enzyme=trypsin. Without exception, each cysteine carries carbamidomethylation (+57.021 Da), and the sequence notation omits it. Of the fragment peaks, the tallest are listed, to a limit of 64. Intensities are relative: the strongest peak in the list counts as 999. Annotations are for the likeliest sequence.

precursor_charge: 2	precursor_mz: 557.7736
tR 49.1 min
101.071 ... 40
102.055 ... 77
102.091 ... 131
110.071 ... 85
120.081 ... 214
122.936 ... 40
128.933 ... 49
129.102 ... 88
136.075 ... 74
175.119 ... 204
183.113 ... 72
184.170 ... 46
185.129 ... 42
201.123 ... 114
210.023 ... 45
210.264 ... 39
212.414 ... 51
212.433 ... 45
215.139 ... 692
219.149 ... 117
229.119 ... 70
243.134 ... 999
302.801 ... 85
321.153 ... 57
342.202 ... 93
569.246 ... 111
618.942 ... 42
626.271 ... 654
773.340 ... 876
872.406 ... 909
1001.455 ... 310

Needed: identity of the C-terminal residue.
R, arginine.

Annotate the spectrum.
| m/z | ion |
|---|---|
| 175.119 | y1 |
| 569.246 | y4 |
| 626.271 | y5 |
| 773.340 | y6 |
| 872.406 | y7 |
| 1001.455 | y8 |
| 243.134 | b2 |
| 342.202 | b3 |
| 321.153 | y2-NH3 |
| 215.139 | a2 |
| 201.123 | internal EV-CO |
| 229.119 | internal EV |
| 102.055 | E immonium |
| 120.081 | F immonium |
| 136.075 | Y immonium |

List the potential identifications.
IEVFGCAYR
P(correct): 99%